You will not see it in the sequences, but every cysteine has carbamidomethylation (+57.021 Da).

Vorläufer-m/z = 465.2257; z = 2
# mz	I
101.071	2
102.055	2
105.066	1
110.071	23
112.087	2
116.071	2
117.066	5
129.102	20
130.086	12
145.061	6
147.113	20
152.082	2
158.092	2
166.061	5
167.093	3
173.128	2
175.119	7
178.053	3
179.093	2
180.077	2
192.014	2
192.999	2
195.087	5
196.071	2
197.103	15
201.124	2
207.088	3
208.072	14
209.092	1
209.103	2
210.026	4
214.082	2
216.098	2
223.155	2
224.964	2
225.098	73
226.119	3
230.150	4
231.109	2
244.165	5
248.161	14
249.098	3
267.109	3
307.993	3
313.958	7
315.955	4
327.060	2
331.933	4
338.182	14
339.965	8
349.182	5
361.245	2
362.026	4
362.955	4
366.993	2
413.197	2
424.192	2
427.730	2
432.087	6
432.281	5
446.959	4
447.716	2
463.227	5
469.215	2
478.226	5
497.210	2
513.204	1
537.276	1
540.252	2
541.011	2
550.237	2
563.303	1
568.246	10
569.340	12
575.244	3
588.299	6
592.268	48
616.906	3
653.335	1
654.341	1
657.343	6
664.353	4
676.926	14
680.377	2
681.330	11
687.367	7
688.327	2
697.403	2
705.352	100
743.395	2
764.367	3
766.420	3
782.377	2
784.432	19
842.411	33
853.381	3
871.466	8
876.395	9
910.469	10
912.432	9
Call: SHLNESSR
Est. probability: 99%
Calculated mass: 928.4363 Da; Precursor mass error: +0.6 ppm; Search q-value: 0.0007; Observed mass: 928.437 Da
Matched peaks: {"102.055": "imm(E)", "110.071": "imm(H)", "112.087": "imm(R-NH3)", "158.092": "y1-NH3", "175.119": "y1", "197.103": "a2", "207.088": "b2-H2O", "225.098": "b2", "338.182": "b3", "349.182": "y3", "413.197": "y7-NH3²⁺", "478.226": "y4", "575.244": "y5-NH3", "592.268": "y5", "688.327": "y6-NH3", "705.352": "y6", "842.411": "y7"}

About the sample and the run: Sample source (organism): Nicotiana benthamiana. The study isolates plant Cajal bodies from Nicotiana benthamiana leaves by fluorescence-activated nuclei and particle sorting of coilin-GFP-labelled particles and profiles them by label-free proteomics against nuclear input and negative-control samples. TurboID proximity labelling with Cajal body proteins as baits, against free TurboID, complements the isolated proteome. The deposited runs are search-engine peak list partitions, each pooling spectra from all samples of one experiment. Recorded for this sample: material: leaf nuclear fractions and isolated Cajal bodies; extract: fluorescence-activated sorted nuclei and particles, crosslink reversed; method: label-free, Orbitrap Exploris 480, top20 HCD; pooled peak list. Protease: trypsin. Note that fragments of known charge are reported as if singly charged.